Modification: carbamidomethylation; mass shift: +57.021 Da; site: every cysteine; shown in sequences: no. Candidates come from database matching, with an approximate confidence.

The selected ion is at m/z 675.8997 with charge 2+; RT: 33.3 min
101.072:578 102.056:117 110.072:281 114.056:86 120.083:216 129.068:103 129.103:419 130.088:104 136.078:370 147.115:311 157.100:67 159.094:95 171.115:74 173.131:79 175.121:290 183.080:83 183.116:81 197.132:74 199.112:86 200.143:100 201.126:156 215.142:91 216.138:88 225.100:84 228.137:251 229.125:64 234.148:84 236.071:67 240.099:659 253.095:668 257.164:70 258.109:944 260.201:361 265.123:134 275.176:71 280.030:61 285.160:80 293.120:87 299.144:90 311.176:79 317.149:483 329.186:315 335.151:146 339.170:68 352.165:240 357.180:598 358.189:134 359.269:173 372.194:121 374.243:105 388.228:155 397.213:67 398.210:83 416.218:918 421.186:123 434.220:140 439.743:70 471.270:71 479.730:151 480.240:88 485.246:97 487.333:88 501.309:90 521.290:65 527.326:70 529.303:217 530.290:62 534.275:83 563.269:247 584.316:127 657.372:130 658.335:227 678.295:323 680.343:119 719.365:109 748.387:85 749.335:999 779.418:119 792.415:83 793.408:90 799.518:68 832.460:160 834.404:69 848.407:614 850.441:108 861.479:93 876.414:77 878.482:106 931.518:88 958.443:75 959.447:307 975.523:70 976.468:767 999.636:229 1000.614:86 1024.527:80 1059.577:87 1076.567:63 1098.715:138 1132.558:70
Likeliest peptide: DHVSIQVVVVQK (prob. 0.99)
Elemental formula: C60H103N17O18
Precursor mass error: +13.4 ppm
Matched intensity: 22%
Bond coverage: 9 of 11
Precursor neutral mass: 1349.785 Da
Termini: one end was not made by the enzyme
Order taken from the database: D1-H2, S4-I5
Assigned peaks:
b2	253.095
imm Q	101.072
y1-H2O	129.103
y1	147.115
imm H	110.072
b3	352.165
y9	999.636
y10	1098.715
b4-H2O	421.186
b7	779.418
b6	680.343
b8	878.482
y3	374.243
y1-NH3	130.088
b10-NH3	1059.577
a2	225.100
b5-H2O	534.275
y2	275.176
b8++	439.743
y2-H2O	257.164
y7	799.518
b10-NH3++	530.290

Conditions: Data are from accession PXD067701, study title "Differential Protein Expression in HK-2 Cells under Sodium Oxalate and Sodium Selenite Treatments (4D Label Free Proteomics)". Source species: Homo sapiens. Recorded for this sample: strain: HK-2; material: cells. Protease used: trypsin. The instrument in this experiment was Q Exactive; ions were fragmented by HCD.